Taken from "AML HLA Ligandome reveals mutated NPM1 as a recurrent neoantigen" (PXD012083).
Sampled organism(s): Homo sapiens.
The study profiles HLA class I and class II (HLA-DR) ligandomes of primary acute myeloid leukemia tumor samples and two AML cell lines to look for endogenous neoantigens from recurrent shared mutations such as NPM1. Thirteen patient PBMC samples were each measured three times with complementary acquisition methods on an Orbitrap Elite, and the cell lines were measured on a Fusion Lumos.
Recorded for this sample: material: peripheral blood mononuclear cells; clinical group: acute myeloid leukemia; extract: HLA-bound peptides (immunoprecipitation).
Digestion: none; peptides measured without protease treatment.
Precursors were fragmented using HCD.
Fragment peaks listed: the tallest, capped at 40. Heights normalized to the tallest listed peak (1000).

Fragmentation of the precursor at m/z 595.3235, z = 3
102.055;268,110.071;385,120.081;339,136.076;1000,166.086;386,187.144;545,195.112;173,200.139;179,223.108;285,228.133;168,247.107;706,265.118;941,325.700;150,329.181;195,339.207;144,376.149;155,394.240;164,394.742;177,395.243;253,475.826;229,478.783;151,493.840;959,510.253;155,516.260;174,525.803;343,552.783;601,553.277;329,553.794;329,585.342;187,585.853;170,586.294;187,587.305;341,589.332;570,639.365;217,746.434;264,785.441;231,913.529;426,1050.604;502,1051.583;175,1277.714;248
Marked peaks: 166.086 [y1]; 223.108 [y2]; 516.260 [y5]; 785.441 [y7]; 913.529 [y8]; 1050.604 [y9]; 525.803 [y9^2]; 1277.714 [y11]; 639.365 [y11^2]; 746.434 [y13^2]; 376.149 [b3-H2O]; 102.055 [a1]; 265.118 [a2]; 589.332 [precursor-H2O^3]; 200.139 [int IN-CO]; 228.133 [int IN]; 329.181 [int TIN]; 110.071 [H immonium]; 120.081 [F immonium]; 136.076 [Y immonium]
What it could be:
1) EYTINIHKRIHGVGF: almost certain
Mods: none; Precursor error: -2.4 ppm; Explained intensity: 54%; Bonds covered: 8 of 14; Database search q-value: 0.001; From protein: Large ribosomal subunit protein eL31 (RPL31, P62899); Taxon: Homo sapiens; Residues whose order the peaks leave open: E1-Y2, T3-I4, N5-I6, R9-I10, H11-V13